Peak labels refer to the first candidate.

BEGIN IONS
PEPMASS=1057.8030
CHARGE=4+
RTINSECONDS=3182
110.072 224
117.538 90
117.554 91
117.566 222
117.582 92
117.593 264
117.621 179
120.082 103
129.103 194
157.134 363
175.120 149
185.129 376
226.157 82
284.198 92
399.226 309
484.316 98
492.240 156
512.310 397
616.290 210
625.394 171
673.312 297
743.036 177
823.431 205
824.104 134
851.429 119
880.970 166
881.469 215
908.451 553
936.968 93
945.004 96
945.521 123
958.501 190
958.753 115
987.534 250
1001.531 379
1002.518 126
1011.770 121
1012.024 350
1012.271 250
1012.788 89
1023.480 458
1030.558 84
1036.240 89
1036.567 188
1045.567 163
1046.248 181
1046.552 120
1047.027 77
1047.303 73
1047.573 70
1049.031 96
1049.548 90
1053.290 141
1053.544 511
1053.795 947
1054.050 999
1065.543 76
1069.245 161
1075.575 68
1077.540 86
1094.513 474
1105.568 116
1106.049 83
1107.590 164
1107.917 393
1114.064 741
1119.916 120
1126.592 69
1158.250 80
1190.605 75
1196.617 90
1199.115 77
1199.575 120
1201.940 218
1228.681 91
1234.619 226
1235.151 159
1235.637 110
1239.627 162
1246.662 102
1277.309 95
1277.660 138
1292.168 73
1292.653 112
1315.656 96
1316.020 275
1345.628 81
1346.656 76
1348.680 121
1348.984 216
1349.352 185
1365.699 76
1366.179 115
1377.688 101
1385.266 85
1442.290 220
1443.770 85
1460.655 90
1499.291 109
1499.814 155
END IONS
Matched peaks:
ion	m/z
imm(H)	110.072
imm(F)	120.082
a2	157.134
y1	175.120
b2	185.129
internal PK	226.157
b3	284.198
b4	399.226
a5	484.316
y3	492.240
b5	512.310
y10^2+	616.290
b6	625.394
y11^2+	673.312
y19^3+	743.036
y22^3+	823.431
y6	851.429
b15^2+	880.970
b15^2+ isotope	881.469
y7	908.451
y16^2+	936.968
b17^2+	945.004
b18^2+	1001.531
y35^4+	1011.770
y35^4+ isotope	1012.024
y35^4+ 2nd isotope	1012.271
y8	1023.480
b28^3+	1045.567
precursor-H2O^4+	1053.290
precursor-NH3^4+	1053.544
precursor-NH3^4+ isotope	1053.795
precursor-NH3^4+ 2nd isotope	1054.050
y18^2+	1065.543
b29^3+	1069.245
y9	1094.513
b30^3+	1107.590
b30^3+ isotope	1107.917
y19^2+	1114.064
y29^3+	1119.916
b31^3+	1126.592
y30^3+	1158.250
y21-NH3^2+	1190.605
y21^2+	1199.115
y31^3+	1201.940
y22^2+	1234.619
y32^3+	1239.627
y33^3+	1277.309
y23^2+	1292.168
y34^3+	1315.656
y11	1345.628
y35^3+	1348.680
y24^2+	1365.699
b26^2+	1442.290
y12	1460.655
b27^2+	1499.291
Leading candidate: AIVDLIMDKTRELFDAGLPKEVLTVDNHADGPYVWMR
How sure: 99%
Lower-ranked matches: -
Formula: C190H299N49O56S2
Precursor error: +7.9 ppm
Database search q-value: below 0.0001
Source protein: Pre-heme d1 synthase (DVU_0857, Q72DS2)
Location: 235-271
Protein's organism: Nitratidesulfovibrio vulgaris
Precursor neutral mass: 4227.183 Da

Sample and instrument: Species listed for the study: Nitratidesulfovibrio vulgaris str. Hildenborough and Methanococcus maripaludis S2. The sample: material: whole cells; medium: CCMA medium, anaerobic, 37 °C; time: stationary phase. The proteins were cleaved with trypsin. Instrument: Orbitrap Exploris 480; fragmentation: HCD.